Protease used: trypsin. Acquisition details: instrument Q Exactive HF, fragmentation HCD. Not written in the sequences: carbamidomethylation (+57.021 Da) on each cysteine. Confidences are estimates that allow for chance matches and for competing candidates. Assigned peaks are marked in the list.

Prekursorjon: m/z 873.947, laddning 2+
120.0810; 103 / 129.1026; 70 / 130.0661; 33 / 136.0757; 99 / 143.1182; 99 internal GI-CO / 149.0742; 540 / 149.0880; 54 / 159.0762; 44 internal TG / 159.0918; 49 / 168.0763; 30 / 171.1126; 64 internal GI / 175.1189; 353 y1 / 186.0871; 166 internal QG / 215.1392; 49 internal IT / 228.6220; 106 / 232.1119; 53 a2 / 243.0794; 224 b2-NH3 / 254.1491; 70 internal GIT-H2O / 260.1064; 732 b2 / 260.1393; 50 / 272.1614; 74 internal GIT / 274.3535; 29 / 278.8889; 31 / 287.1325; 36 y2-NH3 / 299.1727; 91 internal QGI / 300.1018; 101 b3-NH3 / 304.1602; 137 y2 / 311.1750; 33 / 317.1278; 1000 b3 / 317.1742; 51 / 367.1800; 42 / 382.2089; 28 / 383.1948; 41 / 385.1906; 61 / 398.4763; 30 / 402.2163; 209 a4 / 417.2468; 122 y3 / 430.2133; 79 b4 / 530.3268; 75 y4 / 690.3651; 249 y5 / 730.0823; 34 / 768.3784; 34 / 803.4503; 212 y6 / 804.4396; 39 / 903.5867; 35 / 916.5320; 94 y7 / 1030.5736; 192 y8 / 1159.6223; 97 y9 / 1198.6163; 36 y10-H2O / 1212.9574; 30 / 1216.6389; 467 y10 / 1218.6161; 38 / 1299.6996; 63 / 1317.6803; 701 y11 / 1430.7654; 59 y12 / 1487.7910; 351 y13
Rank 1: MQGITGENLLCLLER (confidence 99%)
Modifications: only the fixed ones
Matched intensity: 78%
Backbone bonds with an ion: 13 of 14
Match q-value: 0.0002
Precursor neutral mass: 1745.879 Da
Residues whose order the peaks leave open: M1-Q2